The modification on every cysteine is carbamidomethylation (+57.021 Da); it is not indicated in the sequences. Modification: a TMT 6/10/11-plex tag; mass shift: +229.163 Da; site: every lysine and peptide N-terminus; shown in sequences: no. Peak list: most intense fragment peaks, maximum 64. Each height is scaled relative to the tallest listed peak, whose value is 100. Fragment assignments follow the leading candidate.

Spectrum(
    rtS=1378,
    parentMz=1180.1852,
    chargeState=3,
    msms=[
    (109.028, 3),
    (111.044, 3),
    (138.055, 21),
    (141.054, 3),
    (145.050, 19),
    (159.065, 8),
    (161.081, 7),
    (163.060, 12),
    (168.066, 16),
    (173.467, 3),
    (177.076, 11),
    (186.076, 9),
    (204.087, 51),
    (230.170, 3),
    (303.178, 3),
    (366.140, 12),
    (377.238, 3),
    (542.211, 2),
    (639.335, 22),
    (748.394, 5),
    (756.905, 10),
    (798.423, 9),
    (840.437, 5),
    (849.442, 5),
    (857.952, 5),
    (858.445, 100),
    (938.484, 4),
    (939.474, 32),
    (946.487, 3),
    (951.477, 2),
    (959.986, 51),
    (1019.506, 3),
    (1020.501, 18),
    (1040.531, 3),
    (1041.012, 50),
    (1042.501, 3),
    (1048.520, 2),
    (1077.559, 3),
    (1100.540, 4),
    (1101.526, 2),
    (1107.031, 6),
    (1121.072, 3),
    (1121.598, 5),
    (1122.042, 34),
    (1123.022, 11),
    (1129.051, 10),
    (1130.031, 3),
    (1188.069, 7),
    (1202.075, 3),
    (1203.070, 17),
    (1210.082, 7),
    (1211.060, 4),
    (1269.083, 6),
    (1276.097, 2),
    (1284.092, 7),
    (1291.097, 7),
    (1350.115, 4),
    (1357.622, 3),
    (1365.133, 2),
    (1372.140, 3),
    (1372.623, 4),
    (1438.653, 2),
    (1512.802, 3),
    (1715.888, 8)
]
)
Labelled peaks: HexNAc fragment at 138.055 | HexNAc-2H2O at 168.066 | HexNAc-H2O at 186.076 | HexNAc at 204.087 | tag ion at 230.170 | y3 at 303.178 | HexHexNAc at 366.140 | b1 at 377.238 | b3 at 639.335 | Y4(2+) at 1107.031 | Y5(2+) at 1188.069
Possible sequences:
1. FFDGLNASVAGR plus an N-glycan near 2054 Da; its composition is open, taking the precursor as the M+2 isotope peak, high, 90%

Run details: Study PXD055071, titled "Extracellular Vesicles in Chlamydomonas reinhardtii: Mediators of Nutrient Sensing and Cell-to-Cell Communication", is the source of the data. The sample was obtained from Chlamydomonas reinhardtii. Sample details: material: extracellular vesicles from culture medium. Protease: trypsin. Acquired on Orbitrap Fusion with HCD.